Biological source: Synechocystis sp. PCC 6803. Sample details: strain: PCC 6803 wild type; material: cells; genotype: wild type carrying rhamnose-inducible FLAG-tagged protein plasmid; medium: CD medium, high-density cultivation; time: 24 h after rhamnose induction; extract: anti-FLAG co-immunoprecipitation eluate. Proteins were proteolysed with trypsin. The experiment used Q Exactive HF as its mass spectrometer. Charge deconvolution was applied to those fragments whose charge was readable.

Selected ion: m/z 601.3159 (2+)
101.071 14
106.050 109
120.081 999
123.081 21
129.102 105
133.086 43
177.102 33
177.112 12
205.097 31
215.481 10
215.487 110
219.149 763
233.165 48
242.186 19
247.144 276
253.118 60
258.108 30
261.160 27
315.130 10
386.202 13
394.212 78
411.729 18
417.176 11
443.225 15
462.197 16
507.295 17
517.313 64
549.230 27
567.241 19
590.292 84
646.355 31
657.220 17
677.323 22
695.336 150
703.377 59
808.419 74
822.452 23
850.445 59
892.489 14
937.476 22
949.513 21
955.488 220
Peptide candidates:
  FVFLKQEGFS (99%)
Modifications: none | Chemical formula: C59H84N12O15 | Organism: Synechocystis sp. | Neutral mass: 1200.617 Da | Specificity: one end was not made by the enzyme
Identified fragments:
101.071 14 Imm-Q
106.050 109 y1
120.081 999 Imm-F
123.081 21 ?
129.102 105 ?
133.086 43 ?
177.102 33 internal GF-CO
177.112 12 ?
205.097 31 internal GF
215.481 10 ?
215.487 110 ?
219.149 763 a2
233.165 48 internal FL-CO
242.186 19 internal LK
247.144 276 b2
253.118 60 y2
258.108 30 internal QE
261.160 27 internal FL
315.130 10 internal QEG
386.202 13 internal KQE
394.212 78 b3
411.729 18 ?
417.176 11 ?
443.225 15 internal KQEG
462.197 16 internal QEGF
507.295 17 b4
517.313 64 internal FLKQ
549.230 27 y5-H2O
567.241 19 y5
590.292 84 ?
646.355 31 ?
657.220 17 ?
677.323 22 y6-H2O
695.336 150 y6
703.377 59 ?
808.419 74 y7
822.452 23 ?
850.445 59 ?
892.489 14 b7
937.476 22 y8-H2O
949.513 21 b8
955.488 220 y8